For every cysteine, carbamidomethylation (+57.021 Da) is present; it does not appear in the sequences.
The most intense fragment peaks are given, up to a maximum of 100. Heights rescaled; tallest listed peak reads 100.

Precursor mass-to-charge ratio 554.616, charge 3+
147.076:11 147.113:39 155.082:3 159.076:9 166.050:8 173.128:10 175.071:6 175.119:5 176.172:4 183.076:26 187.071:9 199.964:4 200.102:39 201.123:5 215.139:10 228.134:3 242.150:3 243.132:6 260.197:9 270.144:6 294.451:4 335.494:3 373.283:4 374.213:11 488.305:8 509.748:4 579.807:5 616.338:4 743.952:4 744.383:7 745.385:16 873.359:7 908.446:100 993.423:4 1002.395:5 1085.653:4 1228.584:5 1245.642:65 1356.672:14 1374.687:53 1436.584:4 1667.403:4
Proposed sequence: SSIESGDNIRDDLLK
Estimated confidence: 99%
Modified residues: none
Cleavages seen: 8 of 14
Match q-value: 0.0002
Protein's organism: Caenorhabditis elegans
Precursor neutral mass: 1660.826 Da
Order not shown by the fragments: G6-D11
Ion assignments: 147.113 (y1) | 260.197 (y2) | 373.283 (y3) | 488.305 (y4) | 579.807 (y10++) | 1245.642 (y11) | 1374.687 (y12) | 744.383 (y13++) | 175.071 (b2) | 1356.672 (y12-H2O) | 270.144 (b3-H2O) | 147.076 (a2) | 173.128 (int SI-CO) | 201.123 (int SI) | 215.139 (int IE-CO) | 228.134 (int NI) | 243.132 (int IE)

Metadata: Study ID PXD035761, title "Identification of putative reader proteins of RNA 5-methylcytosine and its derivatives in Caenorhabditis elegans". The biological material was derived from Caenorhabditis elegans. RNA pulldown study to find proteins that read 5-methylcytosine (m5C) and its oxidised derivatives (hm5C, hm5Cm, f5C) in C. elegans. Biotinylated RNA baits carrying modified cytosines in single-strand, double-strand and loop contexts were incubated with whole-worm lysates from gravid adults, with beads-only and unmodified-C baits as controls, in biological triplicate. Conditions of this sample: material: whole worm lysate, RNA bait pulldown; time: gravid adult; medium: NGM plates with E. coli HB101. Digestion enzyme: trypsin. For these measurements the instrument was Q Exactive. Fragments with a clear isotope pattern were recalculated as singly charged ions.